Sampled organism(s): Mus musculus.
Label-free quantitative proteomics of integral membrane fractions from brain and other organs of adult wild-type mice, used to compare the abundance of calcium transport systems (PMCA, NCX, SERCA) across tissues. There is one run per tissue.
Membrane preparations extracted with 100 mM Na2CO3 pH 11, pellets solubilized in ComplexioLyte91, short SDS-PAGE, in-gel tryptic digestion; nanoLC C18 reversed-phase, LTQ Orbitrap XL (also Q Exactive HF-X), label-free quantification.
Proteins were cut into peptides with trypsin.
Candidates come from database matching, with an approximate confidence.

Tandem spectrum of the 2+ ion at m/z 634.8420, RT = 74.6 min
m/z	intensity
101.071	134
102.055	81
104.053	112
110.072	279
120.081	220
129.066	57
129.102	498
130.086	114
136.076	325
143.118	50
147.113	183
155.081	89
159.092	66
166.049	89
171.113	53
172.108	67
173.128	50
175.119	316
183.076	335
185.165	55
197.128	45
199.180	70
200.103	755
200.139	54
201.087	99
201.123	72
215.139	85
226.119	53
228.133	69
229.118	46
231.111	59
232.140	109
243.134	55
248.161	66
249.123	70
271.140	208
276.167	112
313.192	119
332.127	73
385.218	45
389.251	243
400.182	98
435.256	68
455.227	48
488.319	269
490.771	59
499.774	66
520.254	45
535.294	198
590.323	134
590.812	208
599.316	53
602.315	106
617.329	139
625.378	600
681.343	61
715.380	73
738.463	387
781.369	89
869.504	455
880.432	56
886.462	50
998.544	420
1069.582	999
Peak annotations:
y1 +R 175.12
y2 +T 276.17
y3 +L 389.25
y4 +V 488.32
y5 +H 625.38
y5²⁺ 313.19
y6 +L 738.46
y7 +M 869.50
y7²⁺ 435.26
y8 +E 998.54
y8²⁺ 499.77
y9 +A 1069.58
y9²⁺ 535.29
b2 +AQ 200.10
b3 +A 271.14
b4 +E 400.18
b7 +MLH 781.37
b8 +V 880.43
y8-H2O²⁺ 490.77
y10-H2O²⁺ 590.32
y10-NH3²⁺ 590.81
b2-NH3 183.08
a2 172.11
internal LT-H2O 197.13
internal AE 201.09
internal LT 215.14
internal AEM 332.13
Imm-Q 101.07
Imm-E 102.06
Imm-M 104.05
Imm-H 110.07
Match: AQAEMLHVLTR (0.99)
Modified residues: none
Formula: C54H93N17O16S
Mass error: -1.0 ppm
Matched intensity: 69%
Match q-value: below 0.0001
Protein match: Sphingomyelin phosphodiesterase 2 (Smpd2, O70572)
Location: 385-395
Stretches of unproven order: A1-Q2